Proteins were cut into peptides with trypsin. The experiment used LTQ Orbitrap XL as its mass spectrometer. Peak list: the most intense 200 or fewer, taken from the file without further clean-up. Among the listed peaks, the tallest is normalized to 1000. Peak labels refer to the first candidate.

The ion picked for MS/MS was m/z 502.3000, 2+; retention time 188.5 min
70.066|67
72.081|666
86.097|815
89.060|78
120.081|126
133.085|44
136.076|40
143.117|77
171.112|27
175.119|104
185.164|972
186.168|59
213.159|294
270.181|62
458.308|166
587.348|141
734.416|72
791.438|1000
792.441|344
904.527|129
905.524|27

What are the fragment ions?
791.438 → y7
185.164 → a2
86.097 → Imm-L/I
72.081 → Imm-V
792.441 → y7 iso1
213.159 → b2
458.308 → y4
587.348 → y5
904.527 → y8
120.081 → Imm-F
175.119 → y1
143.117 → internal LG-CO
734.416 → y6
270.181 → b3
186.168 → a2 iso1
905.524 → y8 iso1
171.112 → internal LG

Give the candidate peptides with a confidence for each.
VLGFEGLLR - firm

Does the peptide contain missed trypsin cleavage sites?
The peptide contains none.

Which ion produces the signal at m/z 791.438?
The ion at m/z 791.438 is y7, corresponding to the last 7 residues (GFEGLLR), charge 1+.